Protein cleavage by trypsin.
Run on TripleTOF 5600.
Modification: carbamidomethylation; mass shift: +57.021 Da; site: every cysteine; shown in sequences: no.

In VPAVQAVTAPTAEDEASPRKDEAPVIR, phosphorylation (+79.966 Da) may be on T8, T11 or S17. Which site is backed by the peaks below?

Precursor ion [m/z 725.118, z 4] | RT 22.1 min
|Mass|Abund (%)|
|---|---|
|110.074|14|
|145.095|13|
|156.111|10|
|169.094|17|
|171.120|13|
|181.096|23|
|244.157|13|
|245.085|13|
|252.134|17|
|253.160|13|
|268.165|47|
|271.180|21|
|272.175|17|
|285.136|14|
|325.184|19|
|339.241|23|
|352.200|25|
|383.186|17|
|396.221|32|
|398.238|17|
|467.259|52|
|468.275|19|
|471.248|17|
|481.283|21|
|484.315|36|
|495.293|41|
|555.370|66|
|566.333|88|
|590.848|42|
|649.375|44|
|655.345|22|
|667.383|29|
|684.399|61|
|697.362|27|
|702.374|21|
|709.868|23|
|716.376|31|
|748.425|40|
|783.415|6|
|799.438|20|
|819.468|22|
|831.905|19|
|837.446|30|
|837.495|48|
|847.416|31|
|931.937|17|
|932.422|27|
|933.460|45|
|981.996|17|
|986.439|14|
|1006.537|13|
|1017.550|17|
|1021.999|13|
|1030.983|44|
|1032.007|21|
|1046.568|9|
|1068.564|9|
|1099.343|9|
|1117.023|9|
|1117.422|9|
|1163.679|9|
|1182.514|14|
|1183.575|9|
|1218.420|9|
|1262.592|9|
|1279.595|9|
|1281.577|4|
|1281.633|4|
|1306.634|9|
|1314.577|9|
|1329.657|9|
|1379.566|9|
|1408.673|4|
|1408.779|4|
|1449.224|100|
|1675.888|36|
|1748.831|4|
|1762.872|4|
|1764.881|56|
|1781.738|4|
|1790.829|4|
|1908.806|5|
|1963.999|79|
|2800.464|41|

S17 accounts for y12++ at 709.868, y14++ at 831.905 and y16++ at 931.937, which T11 cannot do. When tested against y12++ at 709.868, b9 at 837.495 and y18++ at 1030.983, the placement at S17 holds and the placement at T8 does not. Localized to S17: VPAVQAVTAPTAEDEAS[Phospho]PRKDEAPVIR.

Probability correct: 0.99
Identified fragments: b3 at 268.165; y2-NH3 at 271.180; int(VQAV) at 398.238; int(PAVQA) at 467.259; y4 at 484.315; b5 at 495.293; y5 at 555.370; b6 at 566.333; y10++ at 590.848; y6-NH3 at 667.383; y6 at 684.399; int(PRKDEA) at 697.362; y12++ at 709.868; b8-H2O at 748.425; y7 at 799.438; b9-H2O at 819.468; y14++ at 831.905; b9 at 837.495; y15-H3PO4++ at 847.416; y16++ at 931.937; y26+++ at 933.460; y18-H3PO4++ at 981.996; y18-H2O++ at 1021.999; y18++ at 1030.983; y20++ at 1117.023; y24-H2O++ at 1306.634; y11-H2O at 1329.657; parent++ at 1449.224; y16-H3PO4 at 1764.881